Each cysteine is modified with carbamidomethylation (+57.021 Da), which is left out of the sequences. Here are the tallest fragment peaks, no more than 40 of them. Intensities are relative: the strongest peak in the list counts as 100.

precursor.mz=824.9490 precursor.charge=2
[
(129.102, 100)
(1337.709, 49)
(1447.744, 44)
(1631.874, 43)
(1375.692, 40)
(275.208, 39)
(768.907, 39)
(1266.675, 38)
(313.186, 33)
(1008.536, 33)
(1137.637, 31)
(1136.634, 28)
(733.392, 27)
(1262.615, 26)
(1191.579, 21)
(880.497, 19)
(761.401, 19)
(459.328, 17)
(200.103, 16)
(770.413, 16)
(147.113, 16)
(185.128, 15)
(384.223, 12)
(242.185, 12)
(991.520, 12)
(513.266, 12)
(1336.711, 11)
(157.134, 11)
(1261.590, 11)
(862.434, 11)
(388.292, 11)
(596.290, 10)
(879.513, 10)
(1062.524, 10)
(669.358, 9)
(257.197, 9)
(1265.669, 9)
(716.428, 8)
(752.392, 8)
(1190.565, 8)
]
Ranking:
#1 LAQAEKEYQEALKK (confidence 99%)
Calculated mass: 1647.8832 Da
Matched intensity: 54%
Bonds covered: 10 of 13
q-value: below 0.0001
From protein: Nuclear segregation protein (SMACR_01685, A0A8S9A1Y0)
Species: Sordaria macrospora
Measured neutral mass: 1647.883 Da
Matched peaks:
129.10  y1-H2O
147.11  y1
157.13  a2
185.13  b2
257.20  y2-H2O
275.21  y2
313.19  b3
384.22  b4
388.29  y3
459.33  y4
513.27  b5
716.43  y6
752.39  b7-H2O
991.52  y8-NH3
1008.54  y8
1136.63  y9
1137.64  y9 M+1
1190.57  b10
1261.59  b11
1265.67  y10
1336.71  y11
1447.74  y12-NH3

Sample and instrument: Sample from Sordaria macrospora. Conditions of this sample: strain: R19027 (wild type); genotype: wild type; genome: PRJNA391581; material: mycelium; time: 7 days; medium: BMM liquid medium; method: trypsin digestion, pH 8. Peptides were produced with trypsin as the protease.